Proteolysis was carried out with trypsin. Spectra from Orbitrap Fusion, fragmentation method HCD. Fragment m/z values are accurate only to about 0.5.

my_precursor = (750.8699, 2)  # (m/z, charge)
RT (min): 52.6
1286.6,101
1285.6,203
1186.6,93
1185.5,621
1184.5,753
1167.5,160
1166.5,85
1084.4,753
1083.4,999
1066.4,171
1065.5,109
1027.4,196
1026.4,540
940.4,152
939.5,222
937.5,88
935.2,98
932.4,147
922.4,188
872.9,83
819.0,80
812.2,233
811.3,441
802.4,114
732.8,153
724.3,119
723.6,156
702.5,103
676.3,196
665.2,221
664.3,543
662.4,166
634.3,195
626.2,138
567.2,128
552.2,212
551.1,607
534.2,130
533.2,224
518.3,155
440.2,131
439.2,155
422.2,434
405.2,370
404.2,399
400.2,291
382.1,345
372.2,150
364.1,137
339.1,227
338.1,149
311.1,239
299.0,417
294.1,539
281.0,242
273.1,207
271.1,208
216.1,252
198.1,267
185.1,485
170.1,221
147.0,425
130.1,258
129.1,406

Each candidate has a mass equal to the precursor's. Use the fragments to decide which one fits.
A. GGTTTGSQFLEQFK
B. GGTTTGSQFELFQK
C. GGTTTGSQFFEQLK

Candidate A. Matches among the b and y ions: 12 for A, 10 for B and 9 for C.

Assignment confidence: high
Assigned peaks:
129.1,y1-H2O
147.0,y1
198.1,b3-H2O
216.1,b3
294.1,y2
299.0,b4-H2O
400.2,b5-H2O
404.2,y3-H2O
422.2,y3
533.2,y4-H2O or y9-H2O++
551.1,y4
552.2,y4 iso1
664.3,y5
665.2,y5 iso1
811.3,y6
812.2,y6 iso1
932.4,b10-H2O
939.5,y7
940.4,y7 iso1
1026.4,y8
1027.4,y8 iso1
1065.5,y9-H2O
1066.4,y9-NH3
1083.4,y9
1084.4,y9 iso1
1166.5,y10-H2O
1167.5,y10-NH3
1184.5,y10
1185.5,y10 iso1
1285.6,y11
1286.6,y11 iso1